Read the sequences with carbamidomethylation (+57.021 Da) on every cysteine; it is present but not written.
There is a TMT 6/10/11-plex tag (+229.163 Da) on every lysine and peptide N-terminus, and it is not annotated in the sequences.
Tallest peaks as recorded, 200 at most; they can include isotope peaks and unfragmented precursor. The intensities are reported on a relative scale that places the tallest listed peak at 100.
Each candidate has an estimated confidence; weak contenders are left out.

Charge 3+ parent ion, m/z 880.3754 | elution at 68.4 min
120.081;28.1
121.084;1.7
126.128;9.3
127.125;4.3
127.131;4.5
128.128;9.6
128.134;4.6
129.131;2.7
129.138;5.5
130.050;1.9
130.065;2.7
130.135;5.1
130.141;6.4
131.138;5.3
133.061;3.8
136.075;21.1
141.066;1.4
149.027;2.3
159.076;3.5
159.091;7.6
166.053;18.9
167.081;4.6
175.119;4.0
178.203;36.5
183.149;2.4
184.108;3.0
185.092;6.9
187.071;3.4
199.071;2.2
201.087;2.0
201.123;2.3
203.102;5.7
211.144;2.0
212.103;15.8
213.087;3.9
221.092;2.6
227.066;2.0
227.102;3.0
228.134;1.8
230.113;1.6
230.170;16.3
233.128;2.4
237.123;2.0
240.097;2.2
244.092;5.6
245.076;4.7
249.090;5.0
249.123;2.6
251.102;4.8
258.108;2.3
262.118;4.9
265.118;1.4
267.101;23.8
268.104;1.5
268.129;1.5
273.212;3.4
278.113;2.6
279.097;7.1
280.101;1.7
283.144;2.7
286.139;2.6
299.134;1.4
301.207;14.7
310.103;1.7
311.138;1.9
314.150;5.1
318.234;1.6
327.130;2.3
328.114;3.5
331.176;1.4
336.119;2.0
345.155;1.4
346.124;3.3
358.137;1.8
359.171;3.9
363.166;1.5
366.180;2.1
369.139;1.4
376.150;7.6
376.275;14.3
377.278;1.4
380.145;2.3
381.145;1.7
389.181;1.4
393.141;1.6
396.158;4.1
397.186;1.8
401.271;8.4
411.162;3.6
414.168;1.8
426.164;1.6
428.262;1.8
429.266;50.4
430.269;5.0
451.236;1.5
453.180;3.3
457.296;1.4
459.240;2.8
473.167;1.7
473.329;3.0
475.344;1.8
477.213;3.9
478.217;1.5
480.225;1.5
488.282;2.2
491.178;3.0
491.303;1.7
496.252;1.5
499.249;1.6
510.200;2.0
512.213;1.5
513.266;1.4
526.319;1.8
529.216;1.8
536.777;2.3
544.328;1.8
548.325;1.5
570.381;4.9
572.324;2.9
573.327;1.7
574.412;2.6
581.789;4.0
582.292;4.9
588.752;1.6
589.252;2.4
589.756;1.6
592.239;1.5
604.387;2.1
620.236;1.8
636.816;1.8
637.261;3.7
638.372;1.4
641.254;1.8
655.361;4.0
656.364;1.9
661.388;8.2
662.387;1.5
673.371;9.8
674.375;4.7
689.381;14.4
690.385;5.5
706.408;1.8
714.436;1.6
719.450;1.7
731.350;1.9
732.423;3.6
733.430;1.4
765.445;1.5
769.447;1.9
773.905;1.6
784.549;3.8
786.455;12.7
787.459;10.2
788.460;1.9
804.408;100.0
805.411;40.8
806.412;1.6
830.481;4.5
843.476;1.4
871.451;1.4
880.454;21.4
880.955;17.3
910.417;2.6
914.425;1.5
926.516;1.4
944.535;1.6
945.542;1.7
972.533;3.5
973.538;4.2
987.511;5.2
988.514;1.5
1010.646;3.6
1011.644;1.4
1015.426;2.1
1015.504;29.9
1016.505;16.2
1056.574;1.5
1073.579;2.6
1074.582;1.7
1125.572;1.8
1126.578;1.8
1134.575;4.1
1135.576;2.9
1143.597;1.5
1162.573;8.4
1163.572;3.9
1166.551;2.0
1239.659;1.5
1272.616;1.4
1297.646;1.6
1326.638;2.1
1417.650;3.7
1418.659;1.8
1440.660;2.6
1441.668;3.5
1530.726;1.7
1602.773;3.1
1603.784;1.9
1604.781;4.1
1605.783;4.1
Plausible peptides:
1) AQPYDPNFYDETYDYGGFTM[Oxidation]	90%
Calculated mass: 2638.1049 Da; Intensity explained: 61%; Bond coverage: 11 of 19; Species: Mus musculus; Observed mass: 2638.104 Da; Order taken from the database: P6-N7, Y9-D10, E11-G17
Assignments: 166.053 y1; 267.101 y2; 414.168 y3; 301.207 b1; 429.266 b2; 526.319 b3; 689.381 b4; 804.408 b5; 1015.504 b7; 1162.573 b8; 1440.660 b10; 203.102 y2-CH4SO; 249.090 y2-H2O; 396.158 y3-H2O; 453.180 y4-H2O; 510.200 y5-H2O; 273.212 a1; 401.271 a2; 661.388 a4; 987.511 a7; 1134.575 a8; 184.108 PN-CO internal; 185.092 DP-CO internal; 212.103 PN internal; 213.087 DP internal; 221.092 YG internal; 227.066 DE-H2O internal; 237.123 TY-CO internal; 245.076 DE internal; 249.123 FT internal; 251.102 YD-CO internal; 262.118 NF internal; 265.118 TY internal; 278.113 YGG internal; 279.097 YD internal; 283.144 FY-CO internal; 311.138 FY internal; 327.130 DPN internal; 328.114 DET-H2O internal; 336.119 DYG internal; 346.124 DET internal; 359.171 PNF internal; 363.166 GGFT internal; 376.150 PYD internal; 380.145 TYD internal; 389.181 QPY internal; 393.141 DYGG internal; 426.164 FYD internal; 637.261 PNFYD internal; 120.081 imm F; 136.075 imm Y; 230.170 whole tag; 126.128 reporter ion; 127.125 reporter ion; 127.131 reporter ion; 128.128 reporter ion; 128.134 reporter ion; 129.131 reporter ion; 129.138 reporter ion; 130.135 reporter ion; 130.141 reporter ion; 131.138 reporter ion; 121.084 imm F isotope; 268.104 y2 isotope; 280.101 YD internal isotope; 430.269 b2 isotope; 662.387 a4 isotope; 690.385 b4 isotope; 805.411 b5 isotope; 806.412 b5 2nd isotope; 988.514 a7 isotope; 1016.505 b7 isotope; 1135.576 a8 isotope; 1163.572 b8 isotope; 1441.668 b10 isotope

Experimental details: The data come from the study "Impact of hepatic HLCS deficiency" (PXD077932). The sample originates from Mus musculus. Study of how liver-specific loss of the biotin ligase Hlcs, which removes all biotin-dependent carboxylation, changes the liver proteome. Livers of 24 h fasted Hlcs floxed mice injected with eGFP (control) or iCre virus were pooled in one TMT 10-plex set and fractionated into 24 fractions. Conditions of this sample: run type: fraction series; material: liver; genotype: Hlcs floxed; time: 24 h fasted; tmt mix: eGFP-injected control and iCre-injected Hlcs liver knockout; fraction: 21. The digestion used trypsin. Data were collected with HCD fragmentation on Orbitrap Fusion Lumos.